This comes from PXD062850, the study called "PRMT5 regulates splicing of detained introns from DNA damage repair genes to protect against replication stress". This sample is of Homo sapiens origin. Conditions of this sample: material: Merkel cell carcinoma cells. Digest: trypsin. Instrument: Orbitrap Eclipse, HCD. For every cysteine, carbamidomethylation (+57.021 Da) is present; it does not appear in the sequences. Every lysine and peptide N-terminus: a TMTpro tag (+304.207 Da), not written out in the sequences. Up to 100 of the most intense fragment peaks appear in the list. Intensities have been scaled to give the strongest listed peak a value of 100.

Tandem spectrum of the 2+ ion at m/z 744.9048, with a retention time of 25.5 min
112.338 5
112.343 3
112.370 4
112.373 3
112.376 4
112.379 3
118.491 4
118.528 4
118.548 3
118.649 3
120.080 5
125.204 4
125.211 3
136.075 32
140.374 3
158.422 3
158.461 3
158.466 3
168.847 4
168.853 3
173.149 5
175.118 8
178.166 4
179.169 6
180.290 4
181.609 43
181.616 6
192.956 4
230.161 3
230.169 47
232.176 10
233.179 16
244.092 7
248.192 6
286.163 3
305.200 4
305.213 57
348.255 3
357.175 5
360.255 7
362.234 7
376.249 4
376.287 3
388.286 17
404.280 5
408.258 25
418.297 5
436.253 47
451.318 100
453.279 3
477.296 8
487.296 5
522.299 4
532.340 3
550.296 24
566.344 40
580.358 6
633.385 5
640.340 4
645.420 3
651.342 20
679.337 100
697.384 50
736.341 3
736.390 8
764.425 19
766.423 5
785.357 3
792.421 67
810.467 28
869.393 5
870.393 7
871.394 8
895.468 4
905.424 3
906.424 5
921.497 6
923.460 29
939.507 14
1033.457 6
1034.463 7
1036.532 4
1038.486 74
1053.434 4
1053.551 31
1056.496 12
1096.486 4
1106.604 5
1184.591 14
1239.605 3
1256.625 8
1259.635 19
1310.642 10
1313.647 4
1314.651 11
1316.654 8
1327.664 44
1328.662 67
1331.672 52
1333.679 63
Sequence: MNEIMDK [confident]
Monoisotopic mass: 1487.7973 Da
Precursor mass error: -1.5 ppm
Cleavages seen: 6 of 6
Organism: Homo sapiens
Order not shown by the fragments: none
Peaks accounted for: 679.337 (b3); 451.318 (y1); 1038.486 (b6); 792.421 (b4); 305.213 (whole tag); 697.384 (y3); 436.253 (b1); 566.344 (y2); 1053.551 (y6); 923.460 (b5); 810.467 (y4); 408.258 (a1); 550.296 (b2); 651.342 (a3); 764.425 (a4); 939.507 (y5); 736.390 (precursor-NH3^2); 244.092 (internal-NE); 921.497 (y5-H2O); 357.175 (internal-NEI); 895.468 (a5); 1036.532 (y6-NH3); 522.299 (a2)